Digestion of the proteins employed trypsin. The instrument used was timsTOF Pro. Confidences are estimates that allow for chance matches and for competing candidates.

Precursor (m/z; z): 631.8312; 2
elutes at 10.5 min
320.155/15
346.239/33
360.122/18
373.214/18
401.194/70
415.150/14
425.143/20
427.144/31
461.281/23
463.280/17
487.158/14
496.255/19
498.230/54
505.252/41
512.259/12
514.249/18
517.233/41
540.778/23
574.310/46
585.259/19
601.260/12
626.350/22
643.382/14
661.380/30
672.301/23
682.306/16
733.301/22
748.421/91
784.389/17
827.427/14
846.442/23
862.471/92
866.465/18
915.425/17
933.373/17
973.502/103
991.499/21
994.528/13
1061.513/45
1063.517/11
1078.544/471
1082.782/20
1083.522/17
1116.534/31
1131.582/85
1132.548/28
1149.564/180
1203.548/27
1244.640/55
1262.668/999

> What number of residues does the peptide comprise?
Residue count: 12.

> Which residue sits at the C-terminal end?
The residue is lysine (K).

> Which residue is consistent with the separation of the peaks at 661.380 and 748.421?
The match is serine (S): gap 87.041, residue mass 87.032.

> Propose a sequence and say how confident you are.
IASENSSIDKAK
Certainty: high

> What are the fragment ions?
346.24 (y3) | 461.28 (y4) | 496.26 (y9^2) | 514.25 (b10-H2O^2) | 585.26 (b6-NH3) | 643.38 (y6-H2O) | 661.38 (y6) | 748.42 (y7) | 784.39 (b8-H2O) | 862.47 (y8) | 973.50 (y9-H2O) | 991.50 (y9) | 1061.51 (y10-NH3) | 1078.54 (y10) | 1116.53 (b11) | 1131.58 (y11-H2O) | 1132.55 (y11-NH3) | 1149.56 (y11)

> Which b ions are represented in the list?
b11.

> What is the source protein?
ATP-binding cassette, subfamily F, uup (SAMN05444388_102577, A0A1M5JKT1), residues 244 to 255.

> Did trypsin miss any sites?
The sequence shows 1: after K10.

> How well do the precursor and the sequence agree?
Error -2.8 ppm vs. calculated m/z 631.8330.